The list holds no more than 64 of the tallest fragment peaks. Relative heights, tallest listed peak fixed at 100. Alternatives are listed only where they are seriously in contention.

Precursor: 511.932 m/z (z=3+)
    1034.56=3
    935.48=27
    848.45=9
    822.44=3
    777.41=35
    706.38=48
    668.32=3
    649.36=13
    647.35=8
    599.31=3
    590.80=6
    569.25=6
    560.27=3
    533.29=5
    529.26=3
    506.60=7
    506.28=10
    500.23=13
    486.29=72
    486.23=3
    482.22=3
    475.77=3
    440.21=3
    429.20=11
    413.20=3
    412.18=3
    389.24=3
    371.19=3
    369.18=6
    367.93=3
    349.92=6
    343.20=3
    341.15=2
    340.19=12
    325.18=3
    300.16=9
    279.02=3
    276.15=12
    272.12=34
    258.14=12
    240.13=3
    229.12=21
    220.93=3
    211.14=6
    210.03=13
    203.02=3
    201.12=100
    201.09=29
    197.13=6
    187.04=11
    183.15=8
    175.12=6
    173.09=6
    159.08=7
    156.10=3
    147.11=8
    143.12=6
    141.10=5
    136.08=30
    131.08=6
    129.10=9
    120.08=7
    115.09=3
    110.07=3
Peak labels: y1-H2O at 129.10, internal SA-CO at 131.08, imm Y at 136.08, y1 at 147.11, internal SA at 159.08, internal AE-CO at 173.09, internal PL-CO at 183.15, internal AE at 201.09, a2 at 201.12, internal PL at 211.14, b2 at 229.12, y2-H2O at 258.14, internal AEA at 272.12, y2 at 276.15, b3 at 300.16, y5 2+ at 325.18, internal PLE at 340.19, internal AEAV at 371.19, y3 at 389.24, b4 at 429.20, b5-H2O at 482.22, y4 at 486.29, b5 at 500.23, b6 at 599.31, y5 at 649.36, b7-H2O at 668.32, y6 at 706.38, y7 at 777.41, y8 at 848.45, y9 at 935.48, y10 at 1034.56
Best hit: DIAEAVSAAGYPLEK [almost certain]
Chemical formula: C68H108N16O24; Explained intensity: 78%; Protein match: Large ribosomal subunit protein bL9 (rplI, Q9HUN2); Protein positions: 97-111

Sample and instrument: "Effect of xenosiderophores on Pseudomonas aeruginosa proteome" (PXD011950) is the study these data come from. The origin of the sample is Pseudomonas aeruginosa PAO1. Experimental condition: strain: PAO1; material: cell lysate; medium: iron-starvation medium. Digestion enzyme: trypsin. For these measurements the instrument was Q Exactive.